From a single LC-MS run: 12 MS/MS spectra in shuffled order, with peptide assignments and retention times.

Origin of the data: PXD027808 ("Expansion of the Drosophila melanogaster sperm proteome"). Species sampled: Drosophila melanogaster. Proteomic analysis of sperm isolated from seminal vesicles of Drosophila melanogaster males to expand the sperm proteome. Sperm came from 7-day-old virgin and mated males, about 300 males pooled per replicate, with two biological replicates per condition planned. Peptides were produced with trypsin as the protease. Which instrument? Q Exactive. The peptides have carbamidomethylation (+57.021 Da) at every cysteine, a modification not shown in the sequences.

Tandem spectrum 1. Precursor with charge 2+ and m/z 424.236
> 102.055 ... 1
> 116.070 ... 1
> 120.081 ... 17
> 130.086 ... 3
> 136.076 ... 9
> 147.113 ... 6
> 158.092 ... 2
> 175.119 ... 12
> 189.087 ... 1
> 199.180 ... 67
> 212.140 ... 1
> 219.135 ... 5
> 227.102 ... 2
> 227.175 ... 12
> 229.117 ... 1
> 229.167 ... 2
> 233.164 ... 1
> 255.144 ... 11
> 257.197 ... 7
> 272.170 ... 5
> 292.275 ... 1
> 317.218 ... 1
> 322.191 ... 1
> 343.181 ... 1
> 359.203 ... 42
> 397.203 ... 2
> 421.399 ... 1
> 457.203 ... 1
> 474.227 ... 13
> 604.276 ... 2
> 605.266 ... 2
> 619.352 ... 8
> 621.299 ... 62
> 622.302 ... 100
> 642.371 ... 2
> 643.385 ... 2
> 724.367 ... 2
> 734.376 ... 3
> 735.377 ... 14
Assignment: LIFDSPR 99%
Fragment matches: 175.119: y1 +R, 272.170: y2 +P, 359.203: y3 +S, 474.227: y4 +D, 621.299: y5 +F, 734.376: y6 +I, 227.175: b2 +LI, 158.092: y1-NH3, 255.144: y2-NH3, 457.203: y4-NH3, 604.276: y5-NH3, 199.180: a2, 120.081: Imm-F
Recorded at 53.0 min

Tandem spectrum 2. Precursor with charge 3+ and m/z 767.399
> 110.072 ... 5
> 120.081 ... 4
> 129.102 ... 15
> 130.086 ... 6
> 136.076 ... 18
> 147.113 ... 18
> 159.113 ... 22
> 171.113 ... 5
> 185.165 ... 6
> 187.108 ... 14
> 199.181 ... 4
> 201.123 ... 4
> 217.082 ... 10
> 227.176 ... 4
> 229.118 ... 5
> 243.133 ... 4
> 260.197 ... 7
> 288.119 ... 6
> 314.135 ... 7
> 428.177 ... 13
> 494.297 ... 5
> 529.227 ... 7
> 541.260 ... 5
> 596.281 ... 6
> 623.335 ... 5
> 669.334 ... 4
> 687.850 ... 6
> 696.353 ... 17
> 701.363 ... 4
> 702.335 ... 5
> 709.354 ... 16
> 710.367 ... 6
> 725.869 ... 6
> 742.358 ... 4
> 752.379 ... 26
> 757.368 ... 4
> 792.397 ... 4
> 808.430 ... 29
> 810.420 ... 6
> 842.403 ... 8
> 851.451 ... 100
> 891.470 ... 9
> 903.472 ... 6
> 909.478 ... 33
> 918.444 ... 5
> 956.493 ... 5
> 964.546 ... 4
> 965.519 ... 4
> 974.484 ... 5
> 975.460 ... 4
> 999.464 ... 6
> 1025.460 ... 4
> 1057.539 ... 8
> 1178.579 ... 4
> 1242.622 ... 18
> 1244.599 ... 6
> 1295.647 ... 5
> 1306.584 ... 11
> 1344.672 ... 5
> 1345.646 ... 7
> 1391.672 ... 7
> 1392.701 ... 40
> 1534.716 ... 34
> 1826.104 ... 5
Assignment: KHTNDIVTPTDNIVEESFIK 99%
Fragment matches: 147.113: y1 +K, 260.197: y2 +I, 494.297: y4 +SF, 623.335: y5 +E, 752.379: y6 +E, 851.451: y7 +V, 964.546: y8 +I, 696.353: y12^2, 596.281: b5, 709.354: b6 +I, 808.430: b7 +V, 909.478: b8 +T, 129.102: y1-H2O, 130.086: y1-NH3, 687.850: y12-NH3^2, 891.470: b8-H2O, 201.123: internal VT, 217.082: internal TD, 229.118: internal DI, 314.135: internal PTD, 428.177: internal PTDN, 541.260: internal PTDNI, 110.072: Imm-H, 120.081: Imm-F
Recorded at 67.8 min

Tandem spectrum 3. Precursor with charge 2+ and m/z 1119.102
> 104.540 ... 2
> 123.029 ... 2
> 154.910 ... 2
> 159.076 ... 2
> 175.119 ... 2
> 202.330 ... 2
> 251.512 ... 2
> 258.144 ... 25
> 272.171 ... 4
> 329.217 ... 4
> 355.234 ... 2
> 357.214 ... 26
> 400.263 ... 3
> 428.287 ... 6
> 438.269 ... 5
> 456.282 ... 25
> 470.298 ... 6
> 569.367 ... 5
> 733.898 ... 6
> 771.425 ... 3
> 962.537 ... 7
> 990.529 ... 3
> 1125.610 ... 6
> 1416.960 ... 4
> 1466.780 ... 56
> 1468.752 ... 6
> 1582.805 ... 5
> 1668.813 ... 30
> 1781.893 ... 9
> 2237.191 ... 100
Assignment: TGVVVISDPMLYGQITYKPR 99%
Fragment matches: 175.119: y1 +R, 272.171: y2 +P, 400.263: y3 +K, 962.537: y8, 1125.610: y9 +Y, 1466.780: y12 +PML, 733.898: y12^2, 1668.813: y14 +SD, 1781.893: y15 +I, 990.529: y17^2 +VV, 159.076: b2 +TG, 258.144: b3 +V, 357.214: b4 +V, 456.282: b5 +V, 569.367: b6 +I, 771.425: b8 +SD, 438.269: b5-H2O, 329.217: a4, 428.287: a5, 2237.191: precursor, 355.234: internal GVVV
Recorded at 74.0 min

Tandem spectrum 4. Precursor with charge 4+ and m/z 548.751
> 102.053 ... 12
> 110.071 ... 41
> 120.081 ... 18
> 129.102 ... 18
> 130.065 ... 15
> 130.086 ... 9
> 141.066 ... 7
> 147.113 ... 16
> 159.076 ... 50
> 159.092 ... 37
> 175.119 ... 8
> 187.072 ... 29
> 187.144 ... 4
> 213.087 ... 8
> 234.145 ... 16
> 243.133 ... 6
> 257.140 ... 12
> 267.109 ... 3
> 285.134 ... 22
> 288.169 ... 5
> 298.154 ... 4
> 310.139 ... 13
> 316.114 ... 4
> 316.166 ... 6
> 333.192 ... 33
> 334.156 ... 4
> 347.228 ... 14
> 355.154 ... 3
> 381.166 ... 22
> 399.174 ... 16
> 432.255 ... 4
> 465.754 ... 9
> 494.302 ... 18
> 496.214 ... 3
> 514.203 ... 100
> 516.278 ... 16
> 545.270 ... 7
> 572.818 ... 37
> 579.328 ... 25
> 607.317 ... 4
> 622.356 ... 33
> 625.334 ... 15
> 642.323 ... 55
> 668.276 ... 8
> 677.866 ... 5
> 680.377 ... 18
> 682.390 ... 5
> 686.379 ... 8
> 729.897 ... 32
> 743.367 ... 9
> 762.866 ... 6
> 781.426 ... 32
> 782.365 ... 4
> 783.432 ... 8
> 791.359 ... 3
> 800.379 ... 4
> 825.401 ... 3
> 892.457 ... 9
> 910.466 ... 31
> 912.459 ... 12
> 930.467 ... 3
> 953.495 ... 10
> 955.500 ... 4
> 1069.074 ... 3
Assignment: HFNDPGSELEHWTPPDWK 99%
Fragment matches: 147.113: y1 +K, 333.192: y2 +W, 545.270: y4 +PD, 642.323: y5 +P, 743.367: y6 +T, 762.866: y12^2, 791.359: y13^2 +G, 285.134: b2 +HF, 399.174: b3 +N, 514.203: b4 +D, 668.276: b6 +PG, 129.102: y1-H2O, 130.086: y1-NH3, 316.166: y2-NH3, 782.365: y13-H2O^2, 381.166: b3-H2O, 257.140: a2, 213.087: internal DP, 243.133: internal EL, 267.109: internal EH, 310.139: internal PPD, 496.214: internal PPDW, 102.053: Imm-E, 110.071: Imm-H, 120.081: Imm-F, 159.092: Imm-W
Recorded at 73.3 min

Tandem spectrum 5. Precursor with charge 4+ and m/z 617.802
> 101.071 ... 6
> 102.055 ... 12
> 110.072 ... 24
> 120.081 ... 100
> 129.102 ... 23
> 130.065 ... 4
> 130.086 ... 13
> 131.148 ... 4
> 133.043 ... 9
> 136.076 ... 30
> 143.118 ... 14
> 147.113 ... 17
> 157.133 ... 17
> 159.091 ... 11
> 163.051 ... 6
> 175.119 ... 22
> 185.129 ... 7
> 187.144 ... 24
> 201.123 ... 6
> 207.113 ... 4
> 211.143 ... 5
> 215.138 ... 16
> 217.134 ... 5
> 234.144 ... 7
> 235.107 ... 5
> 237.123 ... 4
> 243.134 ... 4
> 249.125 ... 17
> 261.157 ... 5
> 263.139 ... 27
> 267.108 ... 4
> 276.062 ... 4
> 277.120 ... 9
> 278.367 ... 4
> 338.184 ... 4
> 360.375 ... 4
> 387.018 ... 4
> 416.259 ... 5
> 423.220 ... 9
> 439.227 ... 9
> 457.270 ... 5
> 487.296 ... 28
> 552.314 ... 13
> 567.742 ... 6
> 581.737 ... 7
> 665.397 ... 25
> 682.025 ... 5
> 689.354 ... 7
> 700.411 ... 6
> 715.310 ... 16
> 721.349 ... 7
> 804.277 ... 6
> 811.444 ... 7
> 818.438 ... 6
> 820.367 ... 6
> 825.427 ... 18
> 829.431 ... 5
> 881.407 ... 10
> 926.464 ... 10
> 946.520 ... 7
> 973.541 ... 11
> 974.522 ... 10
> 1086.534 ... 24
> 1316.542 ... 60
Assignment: HESQHGHEGYPGILTCLITYR 99%
Fragment matches: 175.119: y1 +R, 338.184: y2 +Y, 439.227: y3 +T, 552.314: y4 +I, 665.397: y5 +L, 825.427: y6 +C, 926.464: y7 +T, 267.108: b2 +HE, 581.737: b10^2, 1316.542: b12 +PG, 715.310: b13^2 +I, 101.071: Imm-Q, 102.055: Imm-E, 110.072: Imm-H, 133.043: Imm-C(cam), 136.076: Imm-Y
Recorded at 78.8 min

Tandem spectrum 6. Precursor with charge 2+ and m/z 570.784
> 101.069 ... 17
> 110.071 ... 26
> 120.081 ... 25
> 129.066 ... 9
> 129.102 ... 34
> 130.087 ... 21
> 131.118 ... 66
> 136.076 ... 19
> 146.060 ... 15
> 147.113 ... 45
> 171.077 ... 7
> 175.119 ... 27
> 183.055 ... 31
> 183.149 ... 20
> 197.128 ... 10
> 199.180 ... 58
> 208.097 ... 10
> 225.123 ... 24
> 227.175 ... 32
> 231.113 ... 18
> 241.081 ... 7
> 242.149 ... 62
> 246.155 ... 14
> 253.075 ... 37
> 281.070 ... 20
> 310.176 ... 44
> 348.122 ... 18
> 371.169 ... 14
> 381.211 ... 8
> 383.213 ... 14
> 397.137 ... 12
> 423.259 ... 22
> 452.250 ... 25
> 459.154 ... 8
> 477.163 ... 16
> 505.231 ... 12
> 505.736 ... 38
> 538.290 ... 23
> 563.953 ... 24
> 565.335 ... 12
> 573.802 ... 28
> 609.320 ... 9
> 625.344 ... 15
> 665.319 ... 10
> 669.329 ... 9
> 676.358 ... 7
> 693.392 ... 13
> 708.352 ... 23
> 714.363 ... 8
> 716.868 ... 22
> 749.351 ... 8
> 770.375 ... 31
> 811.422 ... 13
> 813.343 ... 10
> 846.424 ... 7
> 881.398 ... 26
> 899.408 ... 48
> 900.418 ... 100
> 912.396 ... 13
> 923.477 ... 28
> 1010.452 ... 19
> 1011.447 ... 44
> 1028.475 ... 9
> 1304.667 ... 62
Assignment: LQETMDIYK 99%
Fragment matches: 147.113: y1 +K, 310.176: y2 +Y, 423.259: y3 +I, 538.290: y4 +D, 669.329: y5 +M, 770.375: y6 +T, 899.408: y7 +E, 242.149: b2 +LQ, 129.102: y1-H2O, 130.087: y1-NH3, 881.398: y7-H2O, 1010.452: y8-NH3, 505.231: y8-H2O^2, 225.123: b2-NH3, 348.122: internal TMD, 477.163: internal ETMD, 136.076: Imm-Y
Recorded at 50.5 min

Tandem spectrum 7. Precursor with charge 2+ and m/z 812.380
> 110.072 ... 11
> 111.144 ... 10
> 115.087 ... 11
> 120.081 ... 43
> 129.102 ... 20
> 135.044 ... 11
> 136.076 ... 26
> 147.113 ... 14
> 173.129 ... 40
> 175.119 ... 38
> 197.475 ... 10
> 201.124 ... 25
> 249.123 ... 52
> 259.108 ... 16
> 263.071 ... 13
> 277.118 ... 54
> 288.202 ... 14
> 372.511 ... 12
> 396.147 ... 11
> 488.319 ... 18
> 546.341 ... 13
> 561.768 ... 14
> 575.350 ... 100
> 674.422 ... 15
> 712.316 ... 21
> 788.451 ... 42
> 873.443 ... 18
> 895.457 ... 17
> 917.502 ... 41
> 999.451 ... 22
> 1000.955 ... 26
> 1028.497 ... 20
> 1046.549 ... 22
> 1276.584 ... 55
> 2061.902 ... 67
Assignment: SLM(+15.99)DDEENVSSLLR 99%
Fragment matches: 175.119: y1 +R, 288.202: y2 +L, 488.319: y4 +SL, 575.350: y5 +S, 674.422: y6 +V, 788.451: y7 +N, 917.502: y8 +E, 1046.549: y9 +E, 1276.584: y11 +DD, 712.316: y12^2 +M(+15.99), 201.124: b2 +SL, 173.129: a2, 263.071: internal M(+15.99)D
Recorded at 72.1 min

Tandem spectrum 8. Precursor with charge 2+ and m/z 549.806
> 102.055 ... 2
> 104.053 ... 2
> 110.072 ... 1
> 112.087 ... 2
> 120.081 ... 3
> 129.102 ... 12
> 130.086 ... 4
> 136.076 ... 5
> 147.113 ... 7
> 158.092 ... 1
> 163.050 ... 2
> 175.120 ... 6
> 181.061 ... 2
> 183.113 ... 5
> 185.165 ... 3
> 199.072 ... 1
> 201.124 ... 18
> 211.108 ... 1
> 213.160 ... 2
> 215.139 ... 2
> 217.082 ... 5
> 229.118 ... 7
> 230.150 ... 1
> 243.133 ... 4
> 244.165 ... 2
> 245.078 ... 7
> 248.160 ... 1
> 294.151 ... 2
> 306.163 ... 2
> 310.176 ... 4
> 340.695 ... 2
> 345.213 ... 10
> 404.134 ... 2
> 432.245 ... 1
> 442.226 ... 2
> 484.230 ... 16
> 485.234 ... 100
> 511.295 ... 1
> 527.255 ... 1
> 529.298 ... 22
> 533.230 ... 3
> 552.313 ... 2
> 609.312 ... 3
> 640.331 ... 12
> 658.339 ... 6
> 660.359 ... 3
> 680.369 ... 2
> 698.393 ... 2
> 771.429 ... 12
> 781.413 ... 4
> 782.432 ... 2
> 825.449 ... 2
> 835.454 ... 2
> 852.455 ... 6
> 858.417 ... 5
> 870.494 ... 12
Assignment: EVVLEPSPTK 99%
Fragment matches: 147.113: y1 +K, 248.160: y2 +T, 345.213: y3 +P, 432.245: y4 +S, 529.298: y5 +P, 658.339: y6 +E, 771.429: y7 +L, 870.494: y8 +V, 229.118: b2 +EV, 129.102: y1-H2O, 130.086: y1-NH3, 230.150: y2-H2O, 640.331: y6-H2O, 211.108: b2-H2O, 310.176: b3-H2O, 102.055: a1, 201.124: a2
Recorded at 42.1 min

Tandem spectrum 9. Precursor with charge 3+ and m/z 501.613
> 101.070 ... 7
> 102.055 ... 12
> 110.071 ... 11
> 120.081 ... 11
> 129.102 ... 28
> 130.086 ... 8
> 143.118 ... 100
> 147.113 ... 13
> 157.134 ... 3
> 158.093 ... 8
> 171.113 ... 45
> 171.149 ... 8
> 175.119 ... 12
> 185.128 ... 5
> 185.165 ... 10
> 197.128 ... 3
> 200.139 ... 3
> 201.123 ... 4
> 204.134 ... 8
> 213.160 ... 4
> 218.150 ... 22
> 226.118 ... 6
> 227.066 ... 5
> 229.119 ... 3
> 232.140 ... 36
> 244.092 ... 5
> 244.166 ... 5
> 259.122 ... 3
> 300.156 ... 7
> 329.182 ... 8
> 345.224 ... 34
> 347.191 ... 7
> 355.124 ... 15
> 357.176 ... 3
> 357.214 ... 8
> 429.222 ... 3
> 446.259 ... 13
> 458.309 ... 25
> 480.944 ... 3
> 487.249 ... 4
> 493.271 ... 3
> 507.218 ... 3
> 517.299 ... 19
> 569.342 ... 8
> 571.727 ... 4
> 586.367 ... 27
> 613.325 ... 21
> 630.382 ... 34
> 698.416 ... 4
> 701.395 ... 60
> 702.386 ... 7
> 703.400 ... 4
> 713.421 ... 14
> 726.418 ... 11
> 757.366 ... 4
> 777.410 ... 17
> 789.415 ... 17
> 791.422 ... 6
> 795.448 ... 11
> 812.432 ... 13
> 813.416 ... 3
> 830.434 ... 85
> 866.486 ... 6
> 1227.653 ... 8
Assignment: DKLAQGLM(+15.99)LAVEAK 99%
Fragment matches: 147.113: y1 +K, 218.150: y2 +A, 347.191: y3 +E, 446.259: y4 +V, 517.299: y5 +A, 630.382: y6 +L, 777.410: y7 +M(+15.99), 357.214: b3 +DKL, 613.325: b6 +AQG, 726.418: b7 +L, 129.102: y1-H2O, 130.086: y1-NH3, 200.139: y2-H2O, 201.123: y2-NH3, 329.182: y3-H2O, 713.421: y7-CH4SO, 226.118: b2-H2O, 698.416: a7, 101.070: Imm-Q, 102.055: Imm-E
Further peaks fit a co-eluting peptide: GLEDQLLGR [z=2] - 171.113: b2, 175.119: y1, 232.140: y2, 300.156: b3, 345.224: y3, 458.309: y4, 586.367: y5, 701.395: y6, 830.434: y7
Recorded at 63.5 min

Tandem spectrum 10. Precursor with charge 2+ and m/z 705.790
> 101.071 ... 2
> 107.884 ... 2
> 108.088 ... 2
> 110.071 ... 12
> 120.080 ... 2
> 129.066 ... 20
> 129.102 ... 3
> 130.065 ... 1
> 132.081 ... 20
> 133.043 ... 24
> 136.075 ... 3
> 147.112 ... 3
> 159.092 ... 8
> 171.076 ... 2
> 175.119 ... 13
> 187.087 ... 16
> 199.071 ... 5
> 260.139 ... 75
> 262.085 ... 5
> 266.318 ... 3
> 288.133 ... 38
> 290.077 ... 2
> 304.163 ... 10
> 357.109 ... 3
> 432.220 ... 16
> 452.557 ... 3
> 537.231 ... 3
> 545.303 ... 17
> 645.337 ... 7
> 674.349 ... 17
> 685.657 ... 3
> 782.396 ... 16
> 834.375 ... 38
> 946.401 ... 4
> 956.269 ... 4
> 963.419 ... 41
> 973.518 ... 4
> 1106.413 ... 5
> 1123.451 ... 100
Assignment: TWCECELQER 99%
Fragment matches: 175.119: y1 +R, 304.163: y2 +E, 432.220: y3 +Q, 545.303: y4 +L, 674.349: y5 +E, 834.375: y6 +C, 963.419: y7 +E, 1123.451: y8 +C, 288.133: b2 +TW, 946.401: y7-NH3, 1106.413: y8-NH3, 260.139: a2, 101.071: Imm-Q, 133.043: Imm-C(cam), 159.092: Imm-W
Recorded at 49.2 min

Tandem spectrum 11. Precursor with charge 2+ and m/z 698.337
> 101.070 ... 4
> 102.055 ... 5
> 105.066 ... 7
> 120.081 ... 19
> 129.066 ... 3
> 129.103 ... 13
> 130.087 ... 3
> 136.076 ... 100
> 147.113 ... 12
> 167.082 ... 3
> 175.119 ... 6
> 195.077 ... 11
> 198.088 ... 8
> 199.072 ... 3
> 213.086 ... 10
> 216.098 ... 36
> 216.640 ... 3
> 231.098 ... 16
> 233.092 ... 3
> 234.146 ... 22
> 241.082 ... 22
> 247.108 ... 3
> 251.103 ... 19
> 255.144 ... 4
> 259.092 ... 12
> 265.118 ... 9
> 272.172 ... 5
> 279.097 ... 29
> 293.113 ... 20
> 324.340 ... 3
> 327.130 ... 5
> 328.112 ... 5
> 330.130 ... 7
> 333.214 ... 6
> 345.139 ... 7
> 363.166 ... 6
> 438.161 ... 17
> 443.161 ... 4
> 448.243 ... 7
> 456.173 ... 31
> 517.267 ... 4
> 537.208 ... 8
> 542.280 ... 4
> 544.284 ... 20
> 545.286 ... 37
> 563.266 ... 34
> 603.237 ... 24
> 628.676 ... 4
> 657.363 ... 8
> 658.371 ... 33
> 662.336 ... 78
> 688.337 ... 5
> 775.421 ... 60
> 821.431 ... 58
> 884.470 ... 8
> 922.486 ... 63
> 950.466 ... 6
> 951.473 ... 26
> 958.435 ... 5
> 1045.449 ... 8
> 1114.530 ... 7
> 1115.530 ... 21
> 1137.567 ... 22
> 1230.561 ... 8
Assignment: EESQFIVDDVSK 99%
Fragment matches: 147.113: y1 +K, 234.146: y2 +S, 333.214: y3 +V, 448.243: y4 +D, 563.266: y5 +D, 662.336: y6 +V, 775.421: y7 +I, 922.486: y8 +F, 1137.567: y10 +SQ, 259.092: b2 +EE, 129.103: y1-H2O, 130.087: y1-NH3, 517.267: y9-NH3^2, 241.082: b2-H2O, 328.112: b3-H2O, 456.173: b4-H2O, 603.237: b5-H2O, 1045.449: b9-H2O, 102.055: a1, 231.098: a2, 198.088: internal SQ-H2O, 216.098: internal SQ, 327.130: internal ESQ-H2O, 330.130: internal VDD, 345.139: internal ESQ, 363.166: internal SQF, 101.070: Imm-Q, 120.081: Imm-F
Recorded at 55.8 min

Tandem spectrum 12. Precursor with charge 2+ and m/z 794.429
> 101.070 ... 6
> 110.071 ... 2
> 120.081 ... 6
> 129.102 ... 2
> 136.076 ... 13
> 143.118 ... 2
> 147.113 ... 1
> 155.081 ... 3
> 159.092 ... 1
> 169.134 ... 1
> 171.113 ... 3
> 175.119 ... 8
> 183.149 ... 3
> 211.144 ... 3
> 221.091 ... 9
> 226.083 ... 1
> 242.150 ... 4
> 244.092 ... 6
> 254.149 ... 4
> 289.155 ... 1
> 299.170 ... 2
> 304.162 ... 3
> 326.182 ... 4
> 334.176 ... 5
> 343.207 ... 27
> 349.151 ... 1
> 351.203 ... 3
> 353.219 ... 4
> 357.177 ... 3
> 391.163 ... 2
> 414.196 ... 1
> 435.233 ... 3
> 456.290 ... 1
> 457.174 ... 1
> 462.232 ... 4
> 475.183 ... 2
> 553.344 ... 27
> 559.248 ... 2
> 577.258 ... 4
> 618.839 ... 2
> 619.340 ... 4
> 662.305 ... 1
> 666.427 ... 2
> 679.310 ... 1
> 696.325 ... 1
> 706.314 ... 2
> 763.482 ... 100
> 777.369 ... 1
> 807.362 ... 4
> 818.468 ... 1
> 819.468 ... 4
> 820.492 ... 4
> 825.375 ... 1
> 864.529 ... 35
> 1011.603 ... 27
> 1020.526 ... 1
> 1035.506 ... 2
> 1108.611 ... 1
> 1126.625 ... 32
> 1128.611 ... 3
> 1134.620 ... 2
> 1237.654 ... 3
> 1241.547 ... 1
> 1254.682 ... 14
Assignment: YGIQDFTPLPIPAR 99%
Fragment matches: 175.119: y1 +R, 343.207: y3 +PA, 456.290: y4 +I, 553.344: y5 +P, 666.427: y6 +L, 763.482: y7 +P, 864.529: y8 +T, 1011.603: y9 +F, 1126.625: y10 +D, 1254.682: y11 +Q, 221.091: b2 +YG, 334.176: b3 +I, 462.232: b4 +Q, 577.258: b5 +D, 825.375: b7 +FT, 1035.506: b9 +PL, 326.182: y3-NH3, 1108.611: y10-H2O, 1237.654: y11-NH3, 618.839: y11-H2O^2, 559.248: b5-H2O, 706.314: b6-H2O, 807.362: b7-H2O, 143.118: internal GI-CO, 171.113: internal GI, 183.149: internal PL-CO, 211.144: internal PL, 242.150: internal IQ, 244.092: internal QD, 299.170: internal GIQ, 357.177: internal IQD, 414.196: internal GIQD, 101.070: Imm-Q, 120.081: Imm-F, 136.076: Imm-Y
Recorded at 81.5 min